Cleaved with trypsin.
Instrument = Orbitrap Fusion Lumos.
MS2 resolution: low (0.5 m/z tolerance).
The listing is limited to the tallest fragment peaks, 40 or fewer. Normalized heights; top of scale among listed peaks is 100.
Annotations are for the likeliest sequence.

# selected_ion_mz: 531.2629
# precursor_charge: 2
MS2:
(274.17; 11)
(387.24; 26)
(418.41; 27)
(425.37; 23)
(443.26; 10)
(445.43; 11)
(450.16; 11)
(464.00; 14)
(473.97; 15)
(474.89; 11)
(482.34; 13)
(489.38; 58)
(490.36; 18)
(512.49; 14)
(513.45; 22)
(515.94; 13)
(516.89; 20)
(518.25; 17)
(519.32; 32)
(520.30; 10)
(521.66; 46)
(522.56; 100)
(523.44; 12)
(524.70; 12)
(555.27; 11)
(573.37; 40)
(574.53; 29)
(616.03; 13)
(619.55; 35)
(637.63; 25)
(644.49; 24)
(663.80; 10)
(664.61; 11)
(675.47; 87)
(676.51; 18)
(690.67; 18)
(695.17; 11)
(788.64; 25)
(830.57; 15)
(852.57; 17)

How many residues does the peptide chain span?
The peptide has 9 residues.

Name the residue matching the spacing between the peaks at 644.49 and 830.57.
That is a gap of 186.08, so it matches tryptophan (W) (residue mass 186.08).

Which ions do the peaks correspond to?
b3 (274.17), b4 (387.24), y3 (418.41), y4 (489.38), y4 iso1 (490.36), prec-H2O(2+) (522.56), b5 (573.37), b6 (644.49), y5 (675.47), y5 iso1 (676.51), y6 (788.64), b7 (830.57)

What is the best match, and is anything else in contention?
SGELWAWGR - 99%

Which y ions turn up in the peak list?
y3, y4, y5 and y6.

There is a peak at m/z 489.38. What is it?
At m/z 489.38: y4, corresponding to the last 4 residues (AWGR), charge 1+.

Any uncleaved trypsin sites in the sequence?
No missed sites.